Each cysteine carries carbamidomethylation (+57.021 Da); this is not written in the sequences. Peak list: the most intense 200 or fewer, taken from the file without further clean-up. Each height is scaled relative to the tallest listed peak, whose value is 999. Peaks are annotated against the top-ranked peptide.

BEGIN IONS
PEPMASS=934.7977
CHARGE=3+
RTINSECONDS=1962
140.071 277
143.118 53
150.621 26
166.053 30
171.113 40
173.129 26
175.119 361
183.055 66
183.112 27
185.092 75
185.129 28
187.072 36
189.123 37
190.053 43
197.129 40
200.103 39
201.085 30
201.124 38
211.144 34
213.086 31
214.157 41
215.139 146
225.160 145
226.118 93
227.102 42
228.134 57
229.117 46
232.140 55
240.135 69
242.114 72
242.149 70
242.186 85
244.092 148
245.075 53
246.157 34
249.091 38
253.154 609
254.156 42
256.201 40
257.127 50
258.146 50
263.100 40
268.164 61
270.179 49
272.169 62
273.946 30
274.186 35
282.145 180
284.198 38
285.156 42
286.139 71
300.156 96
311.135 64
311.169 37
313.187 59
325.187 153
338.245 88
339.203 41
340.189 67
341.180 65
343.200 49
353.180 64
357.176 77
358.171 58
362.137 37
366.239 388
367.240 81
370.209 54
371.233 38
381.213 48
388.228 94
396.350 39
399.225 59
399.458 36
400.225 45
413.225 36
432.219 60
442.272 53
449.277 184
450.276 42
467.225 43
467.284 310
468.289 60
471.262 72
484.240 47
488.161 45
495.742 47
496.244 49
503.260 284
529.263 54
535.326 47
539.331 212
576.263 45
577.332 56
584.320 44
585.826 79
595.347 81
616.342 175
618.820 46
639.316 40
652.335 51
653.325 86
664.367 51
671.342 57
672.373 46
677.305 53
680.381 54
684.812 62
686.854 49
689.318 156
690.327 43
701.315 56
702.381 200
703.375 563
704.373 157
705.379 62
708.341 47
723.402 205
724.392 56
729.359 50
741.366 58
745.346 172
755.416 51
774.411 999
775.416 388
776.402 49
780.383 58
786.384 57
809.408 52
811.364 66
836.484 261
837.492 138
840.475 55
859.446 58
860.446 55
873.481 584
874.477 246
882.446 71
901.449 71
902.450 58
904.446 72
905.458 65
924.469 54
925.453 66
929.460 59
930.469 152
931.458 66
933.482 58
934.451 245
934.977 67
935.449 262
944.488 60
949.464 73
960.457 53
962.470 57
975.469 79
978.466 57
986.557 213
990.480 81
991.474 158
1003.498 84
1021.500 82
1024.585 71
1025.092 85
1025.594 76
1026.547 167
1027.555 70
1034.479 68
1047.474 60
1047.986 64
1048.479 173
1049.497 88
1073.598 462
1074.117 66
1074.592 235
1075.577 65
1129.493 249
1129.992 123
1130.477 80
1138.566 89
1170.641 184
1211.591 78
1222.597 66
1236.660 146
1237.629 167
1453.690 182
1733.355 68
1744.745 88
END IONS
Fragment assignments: 140.071 -> b1 | 143.118 -> internal VA-CO | 171.113 -> internal VA | 173.129 -> internal SL-CO | 175.119 -> y1 | 183.112 -> internal SL-H2O | 197.129 -> internal LT-H2O | 201.124 -> internal SL | 214.157 -> internal QI-CO | 215.139 -> internal LT | 225.160 -> a2 | 229.117 -> internal LD | 240.135 -> internal VAS-H2O | 242.149 -> internal QI | 244.092 -> internal QD | 245.075 -> internal DE | 253.154 -> b2 | 254.156 -> b2 isotope | 257.127 -> internal QQ | 258.146 -> internal VAS | 274.186 -> y2 | 284.198 -> internal LVA | 300.156 -> y5-NH3 2+ | 325.187 -> internal LTQ-H2O | 338.245 -> a3 | 343.200 -> internal LTQ | 357.176 -> internal IQD | 358.171 -> internal TQQ | 366.239 -> b3 | 367.240 -> b3 isotope | 370.209 -> internal QQI | 388.228 -> y3 | 449.277 -> b4-H2O | 450.276 -> b4-H2O isotope | 467.284 -> b4 | 468.289 -> b4 isotope | 488.161 -> internal QDED | 503.260 -> y4 | 577.332 -> b5-H2O | 595.347 -> b5 | 616.342 -> y5 | 703.375 -> y6 | 704.373 -> y6 isotope | 705.379 -> y6 2nd isotope | 723.402 -> b6 | 774.411 -> y7 | 775.416 -> y7 isotope | 836.484 -> b7 | 837.492 -> b7 isotope | 873.481 -> y8 | 874.477 -> y8 isotope | 986.557 -> y9 | 1073.598 -> y10 | 1074.592 -> y10 isotope | 1236.660 -> y11
Peptide: (+42.01)-PLLTQQIQDEDDQYSLVASLDNVR
Estimated confidence: confident, 99%
Runners-up: none found
Formula: C120H192N32O45; Theoretical neutral mass: 2801.3719 Da; Precursor error: -0.2 ppm; Bonds covered: 18 of 23; Protein: Cell cycle checkpoint protein RAD1 (RAD1, O60671); Protein positions: 2-25; Measured neutral mass: 2801.371 Da; Residues the ladder does not order: Q8-Q13

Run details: The material is from Homo sapiens. Protein amino groups acetylated, ubiquitin removed by USP2 catalytic core, freed lysine amines chemically tagged; ubiquitinated peptides isolated by COFRADIC fractionation; LC-MS/MS on Q Exactive. Conditions of this sample: run type: fraction series; strain: Jurkat; material: cell lysate; extract: ubiquitinated peptides (COFRADIC enrichment); method: Q Exactive. The protease here was trypsin. Fragmentation technique: HCD.